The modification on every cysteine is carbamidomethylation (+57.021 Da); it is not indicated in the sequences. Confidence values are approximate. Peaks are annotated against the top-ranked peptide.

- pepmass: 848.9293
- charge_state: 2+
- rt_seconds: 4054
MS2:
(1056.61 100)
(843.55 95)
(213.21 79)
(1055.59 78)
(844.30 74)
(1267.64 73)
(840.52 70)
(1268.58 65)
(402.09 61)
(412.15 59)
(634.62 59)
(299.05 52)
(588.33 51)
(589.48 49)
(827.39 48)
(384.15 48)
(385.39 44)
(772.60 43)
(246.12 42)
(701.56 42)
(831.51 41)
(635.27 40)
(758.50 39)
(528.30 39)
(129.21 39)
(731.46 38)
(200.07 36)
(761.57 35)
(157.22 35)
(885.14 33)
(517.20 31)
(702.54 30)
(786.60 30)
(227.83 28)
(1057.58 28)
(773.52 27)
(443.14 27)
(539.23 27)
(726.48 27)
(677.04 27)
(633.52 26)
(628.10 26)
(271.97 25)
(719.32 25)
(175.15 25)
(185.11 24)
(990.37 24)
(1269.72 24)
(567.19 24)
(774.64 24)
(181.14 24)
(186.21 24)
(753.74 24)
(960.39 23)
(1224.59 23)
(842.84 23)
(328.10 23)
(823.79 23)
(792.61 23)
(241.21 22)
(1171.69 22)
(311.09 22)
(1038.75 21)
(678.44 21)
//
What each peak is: 175.15 = y1 +R; 517.20 = y4 +NLD; 588.33 = y5 +A; 701.56 = y6 +L; 772.60 = y7 +A; 843.55 = y8 +A; 1055.59 = y10 +PD; 528.30 = y10++; 1267.64 = y12 +PD; 634.62 = y12++; 185.11 = b2 +AL; 311.09 = b4-H2O; 157.22 = a2; 773.52 = y7 M+1; 1268.58 = y12 M+1
Best candidate: ALSGTPDPDAALANLDR [secure]
Calculated mass: 1695.8428 Da; Precursor mass error: +0.7 ppm; Protein's organism: Methylorubrum extorquens; Neutral mass: 1695.844 Da; Order not shown by the fragments: A1-L2, S3-T5, P6-D7, P8-D9, N14-D16

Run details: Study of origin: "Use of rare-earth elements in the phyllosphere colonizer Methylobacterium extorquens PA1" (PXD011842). The sample comes from Methylorubrum extorquens PA1. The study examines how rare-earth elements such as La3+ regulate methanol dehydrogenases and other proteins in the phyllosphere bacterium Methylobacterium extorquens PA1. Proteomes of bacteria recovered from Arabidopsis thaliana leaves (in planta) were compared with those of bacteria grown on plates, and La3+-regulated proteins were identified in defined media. Sample conditions: strain: PA1; material: bacterial cells; setting: in planta (Arabidopsis thaliana phyllosphere). The peptides result from digestion with trypsin. Spectra were recorded on Orbitrap Fusion using HCD fragmentation. Fragments were measured at unit resolution, so match them within 0.5 m/z.